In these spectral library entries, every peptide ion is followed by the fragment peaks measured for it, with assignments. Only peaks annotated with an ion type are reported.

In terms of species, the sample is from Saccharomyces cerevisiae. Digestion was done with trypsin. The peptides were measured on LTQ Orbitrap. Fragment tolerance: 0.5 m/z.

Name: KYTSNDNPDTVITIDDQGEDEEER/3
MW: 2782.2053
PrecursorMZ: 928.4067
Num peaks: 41
433.3 194 y3
618.4 179 b11²⁺
674.9 225 b12²⁺
677.3 481 y5
709.5 297 b6 or y12-H2O²⁺
716.3 173 b13-H2O²⁺
718.3 290 y12²⁺
725.3 171 b13²⁺
773.1 705 b14-H2O²⁺
774.9 240 y13²⁺
782.1 281 b14²⁺
806.2 245 y6
823.5 167 b7
839.6 336 b15²⁺
845.2 205 y7-H2O
863.4 721 y7
864.5 229 y7 iso1
875.1 186 y15²⁺
897.1 335 b16²⁺
951.9 177 b17-H2O²⁺
960.8 297 b17²⁺
989.5 364 b18²⁺
991.4 226 y8
1044.9 236 b19-H2O²⁺
1054.1 592 b19²⁺
1106.4 409 y9
1107.5 230 y9 iso1
1111.6 245 b20²⁺
1167.1 164 b21-H2O²⁺
1176.1 320 b21²⁺
1221.4 999 y10
1222.5 329 y10 iso1
1235.5 277 b11
1240.9 348 b22²⁺
1296.1 145 b23-H2O²⁺
1305.2 366 b23²⁺
1334.4 317 y11
1348.7 450 b12
1349.6 142 b12 iso1
1435.5 417 y12
1436.5 219 y12 iso1
Estimated confidence: 99%